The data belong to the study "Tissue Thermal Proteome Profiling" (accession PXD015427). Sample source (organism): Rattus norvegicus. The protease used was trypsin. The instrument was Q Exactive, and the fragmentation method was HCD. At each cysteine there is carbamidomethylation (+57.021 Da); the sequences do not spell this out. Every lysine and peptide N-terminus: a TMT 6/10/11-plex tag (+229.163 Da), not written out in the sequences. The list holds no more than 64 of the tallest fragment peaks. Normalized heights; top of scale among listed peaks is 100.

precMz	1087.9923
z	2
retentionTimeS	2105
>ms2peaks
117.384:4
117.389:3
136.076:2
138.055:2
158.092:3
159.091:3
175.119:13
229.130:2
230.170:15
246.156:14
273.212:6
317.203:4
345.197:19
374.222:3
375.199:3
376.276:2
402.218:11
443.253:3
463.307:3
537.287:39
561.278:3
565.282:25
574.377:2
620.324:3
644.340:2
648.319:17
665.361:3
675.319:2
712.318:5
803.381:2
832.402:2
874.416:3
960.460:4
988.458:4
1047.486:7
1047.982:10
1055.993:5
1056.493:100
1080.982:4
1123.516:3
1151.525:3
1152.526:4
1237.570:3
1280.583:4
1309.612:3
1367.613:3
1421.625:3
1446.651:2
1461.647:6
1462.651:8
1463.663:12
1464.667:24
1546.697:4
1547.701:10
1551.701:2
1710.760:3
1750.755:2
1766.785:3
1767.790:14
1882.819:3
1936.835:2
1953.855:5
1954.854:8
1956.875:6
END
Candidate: DGYM[Oxidation]PSQYNAQNWEAR [firm]
Modified residues: oxidation on M4
Elemental formula: C91[13C]4H136N25[15N]O31S
Monoisotopic mass: 2173.9690 Da
Share of listed intensity explained: 46%
Cleavages seen: 13 of 15
Neutral mass: 2173.970 Da
Order not fixed by the main ion series: P5-Q7
Peak annotations:
mz,ion
175.119,y1
246.156,y2
375.199,y3
561.278,y4
675.319,y5
803.381,y6
874.416,y7
988.458,y8
1151.525,y9
1463.663,y12
345.197,b1
402.218,b2
565.282,b3
712.318,b4
158.092,y1-NH3
229.130,y2-NH3
1446.651,y12-NH3
1546.697,y13-CH4SO
1766.785,y15-CH4SO
648.319,b4-CH4SO
832.402,b6-CH4SO
960.460,b7-CH4SO
1237.570,b9-CH4SO
317.203,a1
374.222,a2
537.287,a3
1055.993,prec-CH4SO^2
136.076,imm. Y
159.091,imm. W
230.170,tag ion